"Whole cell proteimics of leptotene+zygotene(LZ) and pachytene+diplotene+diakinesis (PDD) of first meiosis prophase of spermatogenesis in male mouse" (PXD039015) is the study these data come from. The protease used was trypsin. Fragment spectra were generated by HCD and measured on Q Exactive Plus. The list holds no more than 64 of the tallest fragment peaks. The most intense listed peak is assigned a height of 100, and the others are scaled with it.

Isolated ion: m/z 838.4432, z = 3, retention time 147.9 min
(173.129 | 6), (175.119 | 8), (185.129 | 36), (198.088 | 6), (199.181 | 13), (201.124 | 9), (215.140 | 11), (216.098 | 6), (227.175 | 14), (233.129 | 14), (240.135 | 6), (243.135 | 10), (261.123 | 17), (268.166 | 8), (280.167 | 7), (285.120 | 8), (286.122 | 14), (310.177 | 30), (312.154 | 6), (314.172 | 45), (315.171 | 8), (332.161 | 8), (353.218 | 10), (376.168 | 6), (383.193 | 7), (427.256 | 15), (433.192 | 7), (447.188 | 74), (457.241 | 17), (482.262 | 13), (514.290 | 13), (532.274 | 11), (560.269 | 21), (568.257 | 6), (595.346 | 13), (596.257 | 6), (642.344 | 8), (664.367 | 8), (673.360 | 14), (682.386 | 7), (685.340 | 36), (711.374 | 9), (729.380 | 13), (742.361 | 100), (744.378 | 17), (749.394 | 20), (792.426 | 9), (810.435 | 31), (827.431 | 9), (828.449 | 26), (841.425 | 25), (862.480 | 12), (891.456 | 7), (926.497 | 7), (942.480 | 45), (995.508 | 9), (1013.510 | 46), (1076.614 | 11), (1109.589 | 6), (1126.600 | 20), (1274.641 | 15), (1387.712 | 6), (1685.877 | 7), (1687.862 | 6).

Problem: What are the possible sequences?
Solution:
#1 AIELSQSVPYADIIATVGPMFYK | 99%

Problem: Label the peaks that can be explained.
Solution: {"173.13": "int LS-CO", "185.13": "b2", "198.09": "int SQ-H2O", "199.18": "int II-CO", "201.12": "int LS", "215.14": "int IE-CO", "216.10": "int SQ", "227.18": "int II", "233.13": "int PY-CO", "243.14": "int IE", "261.12": "int PY", "286.12": "int GPM", "310.18": "y2", "314.17": "b3", "332.16": "int PYA", "376.17": "int PMF", "427.26": "b4", "433.19": "int GPMF", "447.19": "int PYAD", "457.24": "y3", "514.29": "b5", "560.27": "int PYADI", "642.34": "b6", "673.36": "int PYADII", "685.34": "y5", "711.37": "b7-H2O", "729.38": "b7", "742.36": "y6", "810.44": "b8-H2O", "828.45": "b8", "841.43": "y7", "942.48": "y8", "995.51": "y9-H2O", "1013.51": "y9", "1126.60": "y10", "1274.64": "b12", "1387.71": "b13", "1685.88": "y15"}

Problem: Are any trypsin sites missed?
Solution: No site was missed.

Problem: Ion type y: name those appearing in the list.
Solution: y2, y3, y5, y6, y7, y8, y9, y10 and y15.

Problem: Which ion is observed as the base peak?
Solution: m/z 742.361, ion y6, the last 6 residues (GPMFYK), charge 1+.

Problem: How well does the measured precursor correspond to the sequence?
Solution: Referenced to the computed m/z of 838.4381, the error is +6.1 ppm.